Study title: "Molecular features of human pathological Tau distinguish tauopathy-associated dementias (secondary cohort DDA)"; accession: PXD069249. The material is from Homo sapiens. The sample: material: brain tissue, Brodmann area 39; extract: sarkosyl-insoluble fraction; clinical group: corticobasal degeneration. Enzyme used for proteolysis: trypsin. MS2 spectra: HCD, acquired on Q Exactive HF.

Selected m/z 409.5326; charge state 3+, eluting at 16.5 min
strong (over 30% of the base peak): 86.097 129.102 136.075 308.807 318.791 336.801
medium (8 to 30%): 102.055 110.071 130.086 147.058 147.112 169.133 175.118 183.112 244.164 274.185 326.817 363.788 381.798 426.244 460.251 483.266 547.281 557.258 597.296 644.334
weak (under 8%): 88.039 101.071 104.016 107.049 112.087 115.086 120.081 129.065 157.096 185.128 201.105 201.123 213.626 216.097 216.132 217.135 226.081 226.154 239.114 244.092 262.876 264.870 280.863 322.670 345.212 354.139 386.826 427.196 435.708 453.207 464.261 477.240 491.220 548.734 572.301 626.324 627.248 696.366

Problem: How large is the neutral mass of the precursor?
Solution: Taking the proton mass 1.00728 off the m/z and then multiplying by 3 gives 1225.576 Da.

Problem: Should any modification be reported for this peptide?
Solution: Yes, list propionamide on C4.

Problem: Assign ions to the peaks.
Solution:
  147.112 y1
  244.164 y2
  345.212 y3
  597.296 y5
  696.366 y6
  435.708 y7²⁺
  129.102 y1-H2O
  130.086 y1-NH3
  226.154 y2-H2O
  464.261 y4-H2O
  427.196 y7-NH3²⁺
  491.220 y8-H2O²⁺
  548.734 y9-NH3²⁺
  354.139 int(DHT)
  453.207 int(VDHT)
  86.097 imm(L/I)
  88.039 imm(D)
  102.055 imm(E)
  110.071 imm(H)

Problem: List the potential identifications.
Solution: LNEC[+71.0371]VDHTPK - 0.99